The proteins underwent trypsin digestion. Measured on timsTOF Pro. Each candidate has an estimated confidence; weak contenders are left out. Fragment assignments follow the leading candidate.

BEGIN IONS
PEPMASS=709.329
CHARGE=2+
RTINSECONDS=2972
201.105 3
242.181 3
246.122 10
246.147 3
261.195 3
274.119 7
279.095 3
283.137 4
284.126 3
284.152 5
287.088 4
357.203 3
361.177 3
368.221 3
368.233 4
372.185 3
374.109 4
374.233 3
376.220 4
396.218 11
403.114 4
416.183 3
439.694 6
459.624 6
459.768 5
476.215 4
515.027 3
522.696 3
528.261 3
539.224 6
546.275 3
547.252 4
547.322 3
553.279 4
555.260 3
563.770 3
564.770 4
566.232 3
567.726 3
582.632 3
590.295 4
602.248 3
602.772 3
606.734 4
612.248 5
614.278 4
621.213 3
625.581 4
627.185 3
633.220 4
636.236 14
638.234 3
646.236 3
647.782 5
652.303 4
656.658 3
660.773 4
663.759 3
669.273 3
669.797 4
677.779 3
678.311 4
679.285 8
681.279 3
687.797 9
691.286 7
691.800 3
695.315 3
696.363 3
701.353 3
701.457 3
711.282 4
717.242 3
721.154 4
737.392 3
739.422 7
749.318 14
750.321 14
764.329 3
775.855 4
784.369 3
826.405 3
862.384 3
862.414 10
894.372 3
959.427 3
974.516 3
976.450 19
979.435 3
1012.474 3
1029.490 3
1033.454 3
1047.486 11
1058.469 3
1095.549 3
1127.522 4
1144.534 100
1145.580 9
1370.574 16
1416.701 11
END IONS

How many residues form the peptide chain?
It contains 12 residues.

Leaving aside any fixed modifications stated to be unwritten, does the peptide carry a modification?
Yep: carbamidomethylation on C1 and carbamidomethylation on C8.

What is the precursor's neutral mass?
Evaluating 2 × (m/z − 1.00728) gives 1416.643 Da.

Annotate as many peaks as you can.
  361.177 y3 +GER
  476.215 y4 +D
  636.236 y5 +C(+57.02)
  749.318 y6 +I
  862.414 y7 +L
  976.450 y8 +N
  1047.486 y9 +A
  1144.534 y10 +P
  274.119 b2 +C(+57.02)L
  959.427 y8-NH3
  1029.490 y9-H2O
  1127.522 y10-NH3
  563.770 y10-H2O^2+
  539.224 b5-NH3
  652.303 b6-NH3
  246.122 a2
  283.137 internal PAN

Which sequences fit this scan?
C(+57.02)LPANLIC(+57.02)DGER (confidence 99%)